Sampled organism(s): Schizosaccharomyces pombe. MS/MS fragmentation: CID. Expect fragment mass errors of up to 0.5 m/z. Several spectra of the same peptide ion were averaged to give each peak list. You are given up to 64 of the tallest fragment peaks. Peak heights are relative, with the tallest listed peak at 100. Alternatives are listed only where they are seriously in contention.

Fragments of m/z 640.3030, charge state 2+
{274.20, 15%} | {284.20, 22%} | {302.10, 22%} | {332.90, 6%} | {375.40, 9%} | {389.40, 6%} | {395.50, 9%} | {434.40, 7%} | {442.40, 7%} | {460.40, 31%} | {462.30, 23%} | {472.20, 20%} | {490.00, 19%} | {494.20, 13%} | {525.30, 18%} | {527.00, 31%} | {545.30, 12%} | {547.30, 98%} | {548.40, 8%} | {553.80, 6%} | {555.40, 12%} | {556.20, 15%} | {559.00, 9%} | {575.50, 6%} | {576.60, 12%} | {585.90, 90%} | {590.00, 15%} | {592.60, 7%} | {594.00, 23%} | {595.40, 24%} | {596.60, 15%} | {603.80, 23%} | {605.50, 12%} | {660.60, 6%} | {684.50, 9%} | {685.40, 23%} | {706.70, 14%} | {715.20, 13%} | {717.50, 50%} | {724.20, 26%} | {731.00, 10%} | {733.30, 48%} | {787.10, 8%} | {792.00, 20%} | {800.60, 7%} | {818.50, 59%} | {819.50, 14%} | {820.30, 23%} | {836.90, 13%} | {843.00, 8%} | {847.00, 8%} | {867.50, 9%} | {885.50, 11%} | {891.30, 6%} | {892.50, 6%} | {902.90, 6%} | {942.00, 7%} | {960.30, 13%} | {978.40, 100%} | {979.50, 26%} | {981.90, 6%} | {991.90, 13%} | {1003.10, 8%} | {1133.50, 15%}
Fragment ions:
| m/z | ion |
|---|---|
| 274.20 | a2 or y5^2 |
| 284.20 | b2-H2O |
| 302.10 | b2 |
| 389.40 | y3 |
| 442.40 | y4-H2O |
| 460.40 | y4 |
| 490.00 | y9^2 |
| 547.30 | y5 |
| 548.40 | y5 M+1 |
| 715.20 | b6-H2O |
| 717.50 | y7 |
| 733.30 | b6 |
| 800.60 | y8-H2O |
| 818.50 | y8 |
| 819.50 | y8 M+1 |
| 820.30 | b7 |
| 891.30 | b8 |
| 978.40 | y9 |
| 979.50 | y9 M+1 |
| 1133.50 | b10 |
Leading candidate: DWC(cam)TAVSALEK [99%]
PTMs: carbamidomethylation on C3; Molecular formula: C55H86N14O19S; Intensity explained: 48%; Bond coverage: 7 of 10; Protein's organism: Schizosaccharomyces pombe; Order taken from the database: D1-W2, A5-V6, L9-E10